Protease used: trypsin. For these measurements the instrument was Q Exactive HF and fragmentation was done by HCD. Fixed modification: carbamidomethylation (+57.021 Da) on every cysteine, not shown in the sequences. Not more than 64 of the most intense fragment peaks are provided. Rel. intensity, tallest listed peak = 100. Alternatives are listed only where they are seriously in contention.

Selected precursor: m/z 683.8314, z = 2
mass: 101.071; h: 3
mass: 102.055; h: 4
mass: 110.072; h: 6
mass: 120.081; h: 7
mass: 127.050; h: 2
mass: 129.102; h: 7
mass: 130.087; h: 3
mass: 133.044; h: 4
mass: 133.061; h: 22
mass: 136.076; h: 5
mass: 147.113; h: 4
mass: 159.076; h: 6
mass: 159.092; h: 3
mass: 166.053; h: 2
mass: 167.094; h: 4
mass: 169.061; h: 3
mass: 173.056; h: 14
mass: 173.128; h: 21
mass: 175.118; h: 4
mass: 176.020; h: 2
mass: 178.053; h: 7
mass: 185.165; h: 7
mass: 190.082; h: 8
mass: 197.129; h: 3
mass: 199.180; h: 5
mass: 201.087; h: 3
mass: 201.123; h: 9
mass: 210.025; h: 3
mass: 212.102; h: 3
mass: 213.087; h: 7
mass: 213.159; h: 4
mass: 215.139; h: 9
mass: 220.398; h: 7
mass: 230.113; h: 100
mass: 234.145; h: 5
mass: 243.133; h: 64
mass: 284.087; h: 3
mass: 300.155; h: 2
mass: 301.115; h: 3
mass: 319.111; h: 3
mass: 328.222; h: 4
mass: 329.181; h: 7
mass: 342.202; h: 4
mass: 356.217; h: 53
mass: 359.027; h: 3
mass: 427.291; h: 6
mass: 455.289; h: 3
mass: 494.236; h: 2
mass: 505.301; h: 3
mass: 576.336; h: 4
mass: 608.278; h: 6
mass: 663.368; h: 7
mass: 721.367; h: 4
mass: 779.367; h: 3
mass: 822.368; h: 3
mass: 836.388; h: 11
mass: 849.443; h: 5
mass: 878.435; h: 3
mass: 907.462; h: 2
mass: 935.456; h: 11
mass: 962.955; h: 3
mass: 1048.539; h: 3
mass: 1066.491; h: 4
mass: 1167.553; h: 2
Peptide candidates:
  GATAMLWCELSK [fairly high, 95%]
PTMs: only the fixed ones | Chemical formula: C59H95N15O18S2 | Intensity explained: 29% | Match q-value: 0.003 | Measured neutral mass: 1365.648 Da | Order not fixed by the main ion series: G1-T3, W7-L10
Peaks accounted for: 230.11: b_3, 935.46: y_7, 129.10: y_1-H2O, 234.15: y_2, 102.06: immonium E, 1066.49: y_8, 133.04: immonium C(cam), 147.11: y_1, 159.09: immonium W, 822.37: y_6, 130.09: y_1-NH3, 212.10: b_3-H2O, 101.07: a_2